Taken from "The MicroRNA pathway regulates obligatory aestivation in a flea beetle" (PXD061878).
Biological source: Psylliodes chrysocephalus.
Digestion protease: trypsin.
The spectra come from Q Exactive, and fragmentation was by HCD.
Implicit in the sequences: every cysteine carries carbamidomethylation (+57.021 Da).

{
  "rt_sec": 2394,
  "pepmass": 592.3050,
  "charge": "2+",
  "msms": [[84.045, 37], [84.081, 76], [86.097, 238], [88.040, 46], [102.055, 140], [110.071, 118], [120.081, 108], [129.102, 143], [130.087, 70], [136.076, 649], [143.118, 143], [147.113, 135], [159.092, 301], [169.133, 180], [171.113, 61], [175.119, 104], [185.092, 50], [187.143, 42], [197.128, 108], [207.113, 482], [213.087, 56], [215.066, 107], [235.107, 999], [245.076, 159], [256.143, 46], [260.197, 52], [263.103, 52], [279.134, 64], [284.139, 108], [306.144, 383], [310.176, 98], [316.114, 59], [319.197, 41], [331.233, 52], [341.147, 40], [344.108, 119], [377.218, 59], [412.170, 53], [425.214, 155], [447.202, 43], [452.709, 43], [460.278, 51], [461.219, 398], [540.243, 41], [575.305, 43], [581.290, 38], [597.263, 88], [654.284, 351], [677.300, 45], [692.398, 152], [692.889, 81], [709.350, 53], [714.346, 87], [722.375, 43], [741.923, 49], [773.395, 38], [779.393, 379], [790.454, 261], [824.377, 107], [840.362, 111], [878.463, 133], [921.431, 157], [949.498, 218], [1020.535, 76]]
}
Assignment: YAAVGFDEALK
Assignment confidence: 0.99
Other contenders: -
Formula: C55H82N12O17
Calculated monoisotopic mass: 1182.5921 Da
Precursor error: +2.8 ppm
Matched intensity: 56%
Bonds covered: 10 of 10
Protein match: Uncharacterized protein (PSYICH_LOCUS14317, A0A9P0GLI4)
Precursor neutral mass: 1182.595 Da
Order not shown by the fragments: none
Labelled peaks: 84.045 imm. E-H2O, 84.081 imm. K-NH3, 86.097 imm. L/I, 88.040 imm. D, 102.055 imm. E, 120.081 imm. F, 129.102 y1-H2O, 130.087 y1-NH3, 136.076 imm. Y, 143.118 internal AV-CO, 147.113 y1, 171.113 internal AV, 207.113 a2, 235.107 b2, 245.076 internal DE, 260.197 y2, 263.103 internal FD, 306.144 b3, 316.114 internal DEA, 331.233 y3, 460.278 y4, 575.305 y5, 722.375 y6, 779.393 y7, 878.463 y8, 949.498 y9, 1020.535 y10